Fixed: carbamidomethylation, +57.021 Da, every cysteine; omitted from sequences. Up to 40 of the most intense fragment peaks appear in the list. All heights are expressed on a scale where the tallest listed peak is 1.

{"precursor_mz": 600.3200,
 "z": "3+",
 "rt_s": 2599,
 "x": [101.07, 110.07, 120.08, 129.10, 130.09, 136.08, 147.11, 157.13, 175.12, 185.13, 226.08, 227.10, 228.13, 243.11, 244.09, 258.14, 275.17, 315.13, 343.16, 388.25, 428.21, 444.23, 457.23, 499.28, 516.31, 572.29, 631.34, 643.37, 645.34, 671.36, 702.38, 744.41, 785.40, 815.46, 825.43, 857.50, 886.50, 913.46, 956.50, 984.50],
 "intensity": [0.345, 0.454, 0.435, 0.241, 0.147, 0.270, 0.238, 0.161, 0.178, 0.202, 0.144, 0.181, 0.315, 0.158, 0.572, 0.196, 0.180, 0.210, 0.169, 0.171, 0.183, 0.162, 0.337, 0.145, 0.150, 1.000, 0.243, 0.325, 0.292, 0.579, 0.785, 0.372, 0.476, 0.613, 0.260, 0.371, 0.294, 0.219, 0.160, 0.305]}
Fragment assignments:
immonium Q 101.07
y1-H2O+ 129.10
y1-NH3+ 130.09
y1+ 147.11
internal AI-CO 157.13
internal AI 185.13
internal QV 228.13
internal NQ 243.11
internal DQ 244.09
y2-NH3+ 258.14
y2+ 275.17
internal ADQ 315.13
y3+ 388.25
internal IADQ 428.21
b3+ 444.23
b7++ 457.23
y4-NH3+ 499.28
y4+ 516.31
b4+ 572.29
y5+ 631.34
a5+ 643.37
b5+ 671.36
y6+ 702.38
b6+ 785.40
y7+ 815.46
y8+ 886.50
b7+ 913.46
a8+ 956.50
b8+ 984.50
Putative peptide: RWTQVNQAIADQLQK 0.99
PTMs: none
Formula: C78H127N25O24
Calculated mass: 1797.9486 Da
From protein: Nesprin-2 (SYNE2, Q8WXH0)
Neutral mass: 1797.938 Da
Order taken from the database: R1-T3

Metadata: organism=Homo sapiens. Experimental condition: strain: HEK293; material: cells; extract: total proteome; method: SILAC labelling; fraction: 11. The digesting enzyme was trypsin. Fragmentation technique: HCD.